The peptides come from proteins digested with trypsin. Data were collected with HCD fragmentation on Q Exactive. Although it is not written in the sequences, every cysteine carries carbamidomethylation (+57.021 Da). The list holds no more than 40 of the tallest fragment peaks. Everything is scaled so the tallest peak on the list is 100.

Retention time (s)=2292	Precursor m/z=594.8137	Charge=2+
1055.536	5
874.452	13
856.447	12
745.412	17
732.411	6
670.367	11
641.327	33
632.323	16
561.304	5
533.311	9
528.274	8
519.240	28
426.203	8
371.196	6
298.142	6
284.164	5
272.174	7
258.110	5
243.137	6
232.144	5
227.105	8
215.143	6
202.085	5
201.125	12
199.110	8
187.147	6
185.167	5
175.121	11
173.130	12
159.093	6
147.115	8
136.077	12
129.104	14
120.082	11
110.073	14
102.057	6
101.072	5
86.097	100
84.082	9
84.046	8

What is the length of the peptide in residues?
The peptide is 11 residues long.

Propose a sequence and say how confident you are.
1. GGSLEIIPCSR	99%

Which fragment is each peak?
86.097 = immonium L/I | 519.240 = y4 | 745.412 = y6 | 632.323 = y5 | 874.452 = y7 | 856.447 = y7-18 | 173.130 = internal SL-28 | 201.125 = internal SL | 175.121 = y1 | 426.203 = b5-18 | 84.046 = immonium E-18 | 215.143 = internal LE-28 | 243.137 = internal LE | 102.057 = immonium E | 202.085 = b3

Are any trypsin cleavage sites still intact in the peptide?
None present.

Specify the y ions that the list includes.
y1, y4, y5, y6 and y7.

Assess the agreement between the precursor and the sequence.
Calculated m/z: 594.8057; error: +13.4 ppm.